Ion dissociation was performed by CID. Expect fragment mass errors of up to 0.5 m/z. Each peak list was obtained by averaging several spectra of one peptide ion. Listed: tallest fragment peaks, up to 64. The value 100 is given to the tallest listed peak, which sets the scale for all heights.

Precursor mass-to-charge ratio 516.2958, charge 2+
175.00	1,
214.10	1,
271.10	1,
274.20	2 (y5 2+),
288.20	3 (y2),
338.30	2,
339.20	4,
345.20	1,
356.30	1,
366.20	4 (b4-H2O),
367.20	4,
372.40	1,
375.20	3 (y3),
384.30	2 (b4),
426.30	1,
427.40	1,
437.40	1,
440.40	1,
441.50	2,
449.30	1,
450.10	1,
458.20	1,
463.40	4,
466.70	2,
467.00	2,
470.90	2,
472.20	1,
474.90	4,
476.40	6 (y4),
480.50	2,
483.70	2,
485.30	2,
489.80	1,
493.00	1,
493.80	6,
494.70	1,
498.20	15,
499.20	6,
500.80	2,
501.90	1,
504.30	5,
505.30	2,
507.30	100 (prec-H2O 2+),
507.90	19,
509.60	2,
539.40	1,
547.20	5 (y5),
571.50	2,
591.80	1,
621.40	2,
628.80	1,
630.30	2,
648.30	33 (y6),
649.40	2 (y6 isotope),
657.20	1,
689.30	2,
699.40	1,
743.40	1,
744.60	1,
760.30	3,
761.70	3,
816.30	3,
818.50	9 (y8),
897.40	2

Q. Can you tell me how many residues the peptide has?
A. Number of residues: 10.

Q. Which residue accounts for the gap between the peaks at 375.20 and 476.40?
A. Measured gap 101.20 versus residue mass 101.05: a match to threonine (T).

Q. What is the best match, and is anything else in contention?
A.
#1 VNGITATSIR (near certain)

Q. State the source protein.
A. Probable mitochondrial-processing peptidase subunit alpha (mas2, O94745), residues 214 to 223.

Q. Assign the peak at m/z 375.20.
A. The identity of the m/z 375.20 peak is y3: the last 3 residues (SIR), charge 1+.

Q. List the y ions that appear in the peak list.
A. y2, y3, y4, y5, y6 and y8.